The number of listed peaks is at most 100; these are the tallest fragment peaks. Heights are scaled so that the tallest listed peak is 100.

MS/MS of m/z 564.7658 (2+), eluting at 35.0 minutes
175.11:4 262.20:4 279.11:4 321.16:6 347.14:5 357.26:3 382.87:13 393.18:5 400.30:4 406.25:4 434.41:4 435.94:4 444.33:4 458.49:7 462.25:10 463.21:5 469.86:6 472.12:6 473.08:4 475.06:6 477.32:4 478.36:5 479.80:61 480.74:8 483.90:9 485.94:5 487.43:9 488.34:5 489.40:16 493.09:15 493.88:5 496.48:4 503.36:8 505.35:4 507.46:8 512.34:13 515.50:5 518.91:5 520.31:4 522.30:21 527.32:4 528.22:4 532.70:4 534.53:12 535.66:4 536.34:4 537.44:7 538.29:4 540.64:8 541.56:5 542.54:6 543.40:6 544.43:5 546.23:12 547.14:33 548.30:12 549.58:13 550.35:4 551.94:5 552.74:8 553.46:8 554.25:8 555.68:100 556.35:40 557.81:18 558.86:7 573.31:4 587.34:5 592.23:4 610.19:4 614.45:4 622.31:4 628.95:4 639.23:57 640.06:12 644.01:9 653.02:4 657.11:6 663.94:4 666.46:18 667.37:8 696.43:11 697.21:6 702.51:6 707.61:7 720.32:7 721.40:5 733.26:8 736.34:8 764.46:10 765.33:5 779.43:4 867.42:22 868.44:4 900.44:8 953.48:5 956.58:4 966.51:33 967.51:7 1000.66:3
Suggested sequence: IDKTDYMVGS (confidence 99%)
PTMs: none
Chemical formula: C48H77N11O18S
Explained intensity: 27%
Cleavages seen: 7 of 9
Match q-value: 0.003
Protein's organism: Homo sapiens
Cleavage: one end was not made by the enzyme
Stretches of unproven order: I1-D2, T4-D5
Fragment ions:
ion	m/z
y3	262.20
b3	357.26
y4	393.18
b8²⁺	483.90
b9²⁺	512.34
precursor-H2O²⁺	555.68
y5	556.35
b5	573.31
b6	736.34
b7	867.42
b7 M+1	868.44
y8	900.44
b8	966.51
b8 M+1	967.51

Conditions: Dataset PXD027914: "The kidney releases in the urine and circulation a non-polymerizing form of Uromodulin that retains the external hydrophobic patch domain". Organism: Homo sapiens. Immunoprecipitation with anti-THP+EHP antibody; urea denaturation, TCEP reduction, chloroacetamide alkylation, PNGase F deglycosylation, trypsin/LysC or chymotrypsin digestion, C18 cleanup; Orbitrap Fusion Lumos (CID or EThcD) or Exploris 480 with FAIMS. Experimental condition: method: Orbitrap Fusion Lumos, trypsin digest, CID. Cleaved with trypsin. Fragmentation type: CID. Expect fragment mass errors of up to 0.5 m/z.